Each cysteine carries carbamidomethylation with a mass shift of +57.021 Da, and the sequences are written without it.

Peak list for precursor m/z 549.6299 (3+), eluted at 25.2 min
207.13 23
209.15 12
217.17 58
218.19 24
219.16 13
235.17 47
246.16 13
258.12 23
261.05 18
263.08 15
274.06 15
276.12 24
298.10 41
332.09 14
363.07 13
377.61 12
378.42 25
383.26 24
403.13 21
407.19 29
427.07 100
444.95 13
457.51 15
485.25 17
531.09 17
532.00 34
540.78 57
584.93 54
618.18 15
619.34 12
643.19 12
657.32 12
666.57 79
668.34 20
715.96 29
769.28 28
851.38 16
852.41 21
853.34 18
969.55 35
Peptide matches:
1) DTVYAQSLTSK(+70.04)HVK: 0.85
2) anything else: 0.15
Modified residues: butyrylation on K11 | Chemical formula: C73H119N19O24 | Theoretical neutral mass: 1645.8675 Da | Error: +0.2 ppm | Bonds covered: 7 of 13 | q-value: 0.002 | Measured neutral mass: 1645.868 Da
Interpreted peaks: b2 217.17, y2 246.16, b3-H2O 298.10, y3 383.26, y8^2 485.25, y10^2 584.93, y11-H2O^2 657.32, y11^2 666.57, y5 668.34, y12^2 715.96, y8 969.55

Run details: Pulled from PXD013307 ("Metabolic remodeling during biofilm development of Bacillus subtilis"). The sample analysed here came from Bacillus subtilis subsp. subtilis NCIB 3610 = ATCC 6051 = DSM 10. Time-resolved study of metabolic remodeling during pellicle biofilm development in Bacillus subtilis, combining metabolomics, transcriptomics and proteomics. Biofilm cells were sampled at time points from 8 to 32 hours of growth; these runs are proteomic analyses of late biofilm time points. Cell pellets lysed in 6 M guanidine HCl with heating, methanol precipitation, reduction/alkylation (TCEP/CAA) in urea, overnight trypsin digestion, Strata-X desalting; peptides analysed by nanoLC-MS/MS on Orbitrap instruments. Experimental condition: strain: NCIB 3610; material: pellicle biofilm cells; time: 28 h. Digest: trypsin. Precursor fragmentation: HCD. Fragment masses are of low resolution, good to about 0.5 m/z.